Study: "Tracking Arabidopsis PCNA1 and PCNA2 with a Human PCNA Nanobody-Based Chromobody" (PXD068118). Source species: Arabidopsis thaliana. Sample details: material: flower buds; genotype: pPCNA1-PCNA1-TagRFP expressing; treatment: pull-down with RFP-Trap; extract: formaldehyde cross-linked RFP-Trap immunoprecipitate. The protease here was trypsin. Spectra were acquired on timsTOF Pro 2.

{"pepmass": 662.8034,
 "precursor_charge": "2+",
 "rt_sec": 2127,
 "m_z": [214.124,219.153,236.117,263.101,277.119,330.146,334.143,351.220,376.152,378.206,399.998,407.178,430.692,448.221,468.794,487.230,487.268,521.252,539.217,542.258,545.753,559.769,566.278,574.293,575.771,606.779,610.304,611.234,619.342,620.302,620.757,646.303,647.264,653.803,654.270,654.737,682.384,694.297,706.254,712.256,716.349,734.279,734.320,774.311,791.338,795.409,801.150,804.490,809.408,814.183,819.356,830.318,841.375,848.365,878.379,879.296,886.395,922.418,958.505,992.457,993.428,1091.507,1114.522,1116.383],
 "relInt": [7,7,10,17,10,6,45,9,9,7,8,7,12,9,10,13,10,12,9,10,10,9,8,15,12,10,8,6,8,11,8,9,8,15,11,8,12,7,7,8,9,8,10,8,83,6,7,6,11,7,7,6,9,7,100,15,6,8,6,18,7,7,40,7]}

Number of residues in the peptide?
Length: 12 residues.

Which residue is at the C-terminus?
Arginine, symbol R.

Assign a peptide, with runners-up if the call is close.
DFALSGC[+57.0215]NIDGR - near certain, 99%

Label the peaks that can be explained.
574.293 -> y_5 | 734.320 -> y_6 | 791.338 -> y_7 | 878.379 -> y_8 | 263.101 -> b_2 | 334.143 -> b_3 | 330.146 -> y_3-17 | 774.311 -> y_7-17 | 430.692 -> y_8-18^2 | 487.230 -> y_9-18^2 | 653.803 -> p-18^2

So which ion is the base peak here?
At m/z 878.379 the ion is y_8, which denotes the last 8 residues (SGCNIDGR), charge 1+.

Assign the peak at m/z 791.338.
The peak at m/z 791.338 comes from y_7, that is, the last 7 residues (GCNIDGR), charge 1+.

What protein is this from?
Xyloglucan endotransglucosylase/hydrolase protein 3 (XTH3, Q9LJR7), residues 222 to 233; the same sequence is also encoded elsewhere (other genes: 3).